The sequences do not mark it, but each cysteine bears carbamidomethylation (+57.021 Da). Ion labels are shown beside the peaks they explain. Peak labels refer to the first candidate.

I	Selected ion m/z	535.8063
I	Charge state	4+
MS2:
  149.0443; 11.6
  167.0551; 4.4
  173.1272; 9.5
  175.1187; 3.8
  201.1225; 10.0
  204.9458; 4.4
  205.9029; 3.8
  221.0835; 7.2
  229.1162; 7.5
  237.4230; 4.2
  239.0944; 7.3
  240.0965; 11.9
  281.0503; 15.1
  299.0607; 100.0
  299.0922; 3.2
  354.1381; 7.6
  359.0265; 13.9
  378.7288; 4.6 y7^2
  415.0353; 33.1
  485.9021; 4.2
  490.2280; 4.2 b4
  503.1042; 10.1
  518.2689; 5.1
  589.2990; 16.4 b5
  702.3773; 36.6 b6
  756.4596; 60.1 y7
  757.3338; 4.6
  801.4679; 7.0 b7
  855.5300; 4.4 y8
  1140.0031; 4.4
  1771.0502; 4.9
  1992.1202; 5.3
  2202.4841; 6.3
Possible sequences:
1. KM[Oxidation]VDVLVEQNIVPGIKVDK	90%
PTMs: oxidation on M2 | Formula: C95H166N24O29S | Precursor mass error: -0.6 ppm | Bonds covered: 6 of 18 | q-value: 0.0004

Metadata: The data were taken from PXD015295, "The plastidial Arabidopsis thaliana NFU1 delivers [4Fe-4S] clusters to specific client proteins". The sample material stems from Arabidopsis thaliana. Sample details: material: seedlings; time: 14 days; extract: anti-GFP co-immunoprecipitate. For digestion, trypsin was used. Which instrument? Q Exactive. These are deconvoluted peaks, so an ion of higher charge, the precursor included, can appear at its 1+ m/z.